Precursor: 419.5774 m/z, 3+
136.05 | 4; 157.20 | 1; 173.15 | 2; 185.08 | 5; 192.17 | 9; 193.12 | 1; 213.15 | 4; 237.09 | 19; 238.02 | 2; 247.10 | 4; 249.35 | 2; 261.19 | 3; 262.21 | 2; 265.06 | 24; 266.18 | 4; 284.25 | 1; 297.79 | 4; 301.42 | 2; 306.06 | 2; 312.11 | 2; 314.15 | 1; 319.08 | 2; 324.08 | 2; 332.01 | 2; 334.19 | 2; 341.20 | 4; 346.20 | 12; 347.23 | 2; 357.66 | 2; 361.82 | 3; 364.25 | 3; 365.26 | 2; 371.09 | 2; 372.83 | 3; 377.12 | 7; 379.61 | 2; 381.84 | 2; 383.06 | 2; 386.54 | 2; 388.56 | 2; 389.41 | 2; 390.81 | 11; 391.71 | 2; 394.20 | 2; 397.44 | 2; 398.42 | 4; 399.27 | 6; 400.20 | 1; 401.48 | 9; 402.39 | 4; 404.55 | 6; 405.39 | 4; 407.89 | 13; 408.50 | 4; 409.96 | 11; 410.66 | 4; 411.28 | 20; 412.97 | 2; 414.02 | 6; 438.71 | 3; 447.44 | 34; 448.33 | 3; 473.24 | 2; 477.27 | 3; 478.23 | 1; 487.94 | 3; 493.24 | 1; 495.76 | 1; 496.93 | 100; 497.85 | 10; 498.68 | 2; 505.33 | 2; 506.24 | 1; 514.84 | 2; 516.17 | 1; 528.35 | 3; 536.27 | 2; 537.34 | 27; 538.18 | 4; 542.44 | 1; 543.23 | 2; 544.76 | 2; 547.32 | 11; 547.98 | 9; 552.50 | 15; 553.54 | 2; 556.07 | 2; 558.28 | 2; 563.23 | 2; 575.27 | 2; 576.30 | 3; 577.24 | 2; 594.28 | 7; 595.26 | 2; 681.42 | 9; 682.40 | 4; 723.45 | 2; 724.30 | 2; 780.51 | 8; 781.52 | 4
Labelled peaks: 237.09 = a2, 247.10 = b2-H2O, 261.19 = y2, 265.06 = b2, 346.20 = b3-H2O, 364.25 = b3, 390.81 = y7 2+, 447.44 = y8 2+, 477.27 = b4, 496.93 = y9 2+, 576.30 = b5, 577.24 = b5 13C, 594.28 = y5, 595.26 = y5 13C, 681.42 = y6, 682.40 = y6 13C, 780.51 = y7, 781.52 = y7 13C
Match: YTVLVSPHVNK
Reliability: 0.99
Formula: C58H93N15O16
Error: +14.2 ppm
Matched intensity: 44%
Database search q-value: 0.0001
Neutral mass: 1255.710 Da
Order taken from the database: Y1-T2, P7-V9, N10-K11

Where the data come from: Label-free quantitative proteomics of the free-living diazotroph Azotobacter chroococcum grown under nitrogen-fixing (diazotrophic) and/or phosphorus-mobilizing conditions. Cells were sampled at matched growth and consumption rates to compare proteome changes between conditions. The dataset was later reanalysed to test how statistical methods affect functional enrichment. Cells washed in phosphate buffer, sonicated, proteins precipitated with 2D Clean-Up kit, resuspended in urea buffer; label-free LC-MS/MS on Orbitrap Fusion. Sample details: organism: Azotobacter chroococcum; strain: NCIMB 8003; material: cells. Digestion: trypsin. Fragmentation: CID; instrument: Orbitrap Fusion. Expect fragment mass errors of up to 0.5 m/z.